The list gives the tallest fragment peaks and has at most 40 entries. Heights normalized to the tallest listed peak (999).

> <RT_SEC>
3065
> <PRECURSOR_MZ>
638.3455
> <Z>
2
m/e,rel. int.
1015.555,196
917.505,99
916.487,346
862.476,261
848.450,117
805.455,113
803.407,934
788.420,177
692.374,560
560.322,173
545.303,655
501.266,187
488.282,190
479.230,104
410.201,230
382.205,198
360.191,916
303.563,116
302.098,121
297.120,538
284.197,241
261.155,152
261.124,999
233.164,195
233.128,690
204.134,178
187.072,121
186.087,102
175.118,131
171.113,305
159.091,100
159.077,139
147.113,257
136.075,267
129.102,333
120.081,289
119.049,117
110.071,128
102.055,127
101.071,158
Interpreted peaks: 147.11: y1 +K; 204.13: y2 +G; 479.23: y4 +C[+71.0371]T; 803.41: y7 +PVQ; 916.49: y8 +L; 1015.56: y9 +V; 261.12: b2 +PY; 360.19: b3 +V; 129.10: y1-H2O; 233.13: a2; 159.08: int TG; 101.07: imm(Q); 136.08: imm(Y)
Best match: PYVLPVQC[+71.0371]TGK
P(correct): 99%
Modifications: propionamide on C8
Elemental formula: C58H94N14O16S
Monoisotopic mass: 1274.6693 Da
Matched intensity: 49%
Backbone bonds with an ion: 6 of 10
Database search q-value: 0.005
Protein match: Sodium/potassium-transporting ATPase subunit beta (ATP1B1, G3MWR4)
Protein's organism: Bos taurus
Precursor neutral mass: 1274.676 Da
Stretches of unproven order: P1-Y2, P5-Q7, C8-T9

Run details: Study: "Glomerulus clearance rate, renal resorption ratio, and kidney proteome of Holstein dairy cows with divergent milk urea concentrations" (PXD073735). Species: Bos taurus. The sample: strain: German Holstein; material: kidney cortex and medulla; medium: total mixed ration, 15% crude protein. The proteins underwent trypsin digestion. Spectra from Q Exactive HF.